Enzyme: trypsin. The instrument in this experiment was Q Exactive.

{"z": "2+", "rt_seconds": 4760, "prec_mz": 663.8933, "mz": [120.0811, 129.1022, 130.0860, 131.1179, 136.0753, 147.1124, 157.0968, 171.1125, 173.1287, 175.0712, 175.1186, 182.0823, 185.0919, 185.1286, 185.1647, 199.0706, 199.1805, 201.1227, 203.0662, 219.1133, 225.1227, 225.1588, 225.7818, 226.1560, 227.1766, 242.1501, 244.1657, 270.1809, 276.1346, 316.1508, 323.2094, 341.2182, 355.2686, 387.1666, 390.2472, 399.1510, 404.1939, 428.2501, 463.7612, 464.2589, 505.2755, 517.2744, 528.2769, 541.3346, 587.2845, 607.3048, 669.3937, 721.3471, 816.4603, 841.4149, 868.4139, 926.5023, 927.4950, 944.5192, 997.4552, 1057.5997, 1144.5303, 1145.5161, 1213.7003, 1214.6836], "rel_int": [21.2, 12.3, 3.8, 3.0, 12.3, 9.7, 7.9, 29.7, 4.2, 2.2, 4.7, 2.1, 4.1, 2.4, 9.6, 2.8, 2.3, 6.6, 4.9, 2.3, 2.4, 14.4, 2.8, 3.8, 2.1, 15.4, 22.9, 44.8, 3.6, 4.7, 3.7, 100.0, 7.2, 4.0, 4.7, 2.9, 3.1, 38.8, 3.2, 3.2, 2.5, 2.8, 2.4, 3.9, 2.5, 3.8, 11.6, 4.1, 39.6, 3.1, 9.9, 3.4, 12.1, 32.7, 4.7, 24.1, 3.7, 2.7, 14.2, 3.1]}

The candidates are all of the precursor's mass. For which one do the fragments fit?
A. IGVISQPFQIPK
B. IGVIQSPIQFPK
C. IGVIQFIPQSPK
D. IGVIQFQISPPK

(D)

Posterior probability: 99%
What each peak is: 147.11 -> y1, 244.17 -> y2, 341.22 -> y3, 428.25 -> y4, 541.33 -> y5, 669.39 -> y6, 816.46 -> y7, 944.52 -> y8, 1057.60 -> y9, 1213.70 -> y11, 171.11 -> b2, 270.18 -> b3, 129.10 -> y1-H2O, 130.09 -> y1-NH3, 226.16 -> y2-H2O, 323.21 -> y3-H2O, 926.50 -> y8-H2O, 927.50 -> y8-NH3, 463.76 -> y8-H2O++, 157.10 -> int GV, 173.13 -> int IS-CO, 185.09 -> int SP, 201.12 -> int IS, 242.15 -> int IQ, 276.13 -> int QF, 404.19 -> int QFQ, 517.27 -> int IQFQ, 120.08 -> immonium F, 464.26 -> y8-H2O++ 13C
Further peaks fit a co-eluting peptide: SDLLEDTAFEFTDDSRK (3+), giving 203.07 -> b2, 316.15 -> b3, 390.25 -> y3, 505.28 -> y4, 721.35 -> y6, 868.41 -> y7, 997.46 -> y8, 1144.53 -> y9